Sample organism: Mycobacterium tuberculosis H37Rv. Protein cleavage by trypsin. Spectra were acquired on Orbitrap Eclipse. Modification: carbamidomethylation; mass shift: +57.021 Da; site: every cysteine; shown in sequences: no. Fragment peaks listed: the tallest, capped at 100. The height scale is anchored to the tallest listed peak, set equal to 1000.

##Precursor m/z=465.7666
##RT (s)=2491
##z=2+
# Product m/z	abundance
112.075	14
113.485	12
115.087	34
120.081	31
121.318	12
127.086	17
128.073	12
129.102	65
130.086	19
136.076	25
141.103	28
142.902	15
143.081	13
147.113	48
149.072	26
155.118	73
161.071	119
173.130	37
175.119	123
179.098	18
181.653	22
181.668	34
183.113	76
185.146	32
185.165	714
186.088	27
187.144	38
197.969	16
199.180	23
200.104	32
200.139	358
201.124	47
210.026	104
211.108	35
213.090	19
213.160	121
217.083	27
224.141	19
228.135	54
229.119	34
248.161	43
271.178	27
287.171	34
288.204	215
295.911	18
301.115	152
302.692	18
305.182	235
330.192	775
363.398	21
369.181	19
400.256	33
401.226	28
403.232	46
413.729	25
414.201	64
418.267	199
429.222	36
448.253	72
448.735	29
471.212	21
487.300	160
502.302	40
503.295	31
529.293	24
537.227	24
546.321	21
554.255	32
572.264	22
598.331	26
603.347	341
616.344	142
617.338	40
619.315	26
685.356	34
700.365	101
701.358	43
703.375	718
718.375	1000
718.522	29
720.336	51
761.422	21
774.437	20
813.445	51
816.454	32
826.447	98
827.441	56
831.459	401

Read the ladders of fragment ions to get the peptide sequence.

Converting the precursor at m/z 465.7666 (2+) to neutral mass gives 929.519 Da.

y ladder from the C-terminus, baseline water + proton = 19.018:
y1 147.113: +128.095 = K
y2 248.161: +101.048 = T
y3 305.182: +57.021 = G
y4 418.267: +113.085 = L/I
y5 546.321: +128.054 = Q
y6 603.347: +57.026 = G
y7 718.375: +115.028 = D
y8 831.459: +113.084 = L/I
From the last y ion to the intact peptide (MH+): 99.07 = V

The match is VLDGQLGTK (calculated mass 929.518 Da). The steps do not tell L from I, so the letters chosen there are not shown by the ladders.

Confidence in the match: very strong, 99%
What each peak is: y1-H2O (129.102), y1-NH3 (130.086), y1 (147.113), a2 (185.165), internal-GQ (186.088), y4-NH3^2 (201.124), b2 (213.160), internal-LD (229.119), y2 (248.161), y3-H2O (287.171), internal-DGQ (301.115), y3 (305.182), y4-H2O (400.256), internal-LDGQ (414.201), y4 (418.267), y5 (546.321), y6 (603.347), y7-H2O (700.365), y7 (718.375), y8-H2O (813.445), y8 (831.459)